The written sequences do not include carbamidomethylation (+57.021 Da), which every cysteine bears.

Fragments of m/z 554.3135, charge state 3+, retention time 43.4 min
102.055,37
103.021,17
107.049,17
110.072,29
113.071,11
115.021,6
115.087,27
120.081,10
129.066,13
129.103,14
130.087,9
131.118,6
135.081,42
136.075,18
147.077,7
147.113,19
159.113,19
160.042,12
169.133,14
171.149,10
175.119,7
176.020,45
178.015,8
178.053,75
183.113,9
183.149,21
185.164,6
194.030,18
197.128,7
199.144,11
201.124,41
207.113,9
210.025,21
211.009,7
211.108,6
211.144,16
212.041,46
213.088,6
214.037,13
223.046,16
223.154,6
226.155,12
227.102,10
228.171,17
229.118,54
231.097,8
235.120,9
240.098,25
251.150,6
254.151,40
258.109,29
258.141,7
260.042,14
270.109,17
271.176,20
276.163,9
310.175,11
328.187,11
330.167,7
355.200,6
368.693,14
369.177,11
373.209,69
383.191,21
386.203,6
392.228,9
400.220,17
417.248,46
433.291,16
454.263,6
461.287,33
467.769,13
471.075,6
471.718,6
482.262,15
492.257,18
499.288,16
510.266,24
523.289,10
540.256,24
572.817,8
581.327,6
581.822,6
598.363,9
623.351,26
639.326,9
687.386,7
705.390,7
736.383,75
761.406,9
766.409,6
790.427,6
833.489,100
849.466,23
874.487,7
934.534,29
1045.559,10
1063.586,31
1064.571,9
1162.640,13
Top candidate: LR[+0.9840]EVVETPLLHPEK
Confidence: 0.90
Calculated mass: 1659.9196 Da
Matched intensity: 41%
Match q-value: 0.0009
Residues whose order the peaks leave open: L1-R2, P8-L9, P12-E13
Marked peaks:
- y7, 833.489
- y3, 373.209
- y7 2+, 417.248
- b2-NH3, 254.151
- imm E, 102.055
- internal-PLLH, 461.287
- y9, 1063.586
- y8, 934.534
- imm H, 110.072
- y5, 623.351
- y4, 510.266
- b3-NH3, 383.191
- b2, 271.176
- y1, 147.113
- y4-H2O, 492.257
- b3, 400.220
- b4, 499.288
- b4-NH3, 482.262
- y1-H2O, 129.103
- y8 2+, 467.769
- y10, 1162.640
- internal-EVV, 328.187
- internal-EVV-H2O, 310.175
- y9-H2O, 1045.559
- y9-H2O 2+, 523.289
- y1-NH3, 130.087
- b5, 598.363
- y10-H2O 2+, 572.817
- internal-VET, 330.167
- y2-H2O, 258.141
- internal-PLLHPE, 687.386
- y10 2+, 581.822
- b5-NH3, 581.327
- internal-R[+0.9840]EV, 386.203
- y3-H2O, 355.200

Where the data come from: Proteins were proteolysed with trypsin. Precursors were fragmented using HCD; instrument: Q Exactive.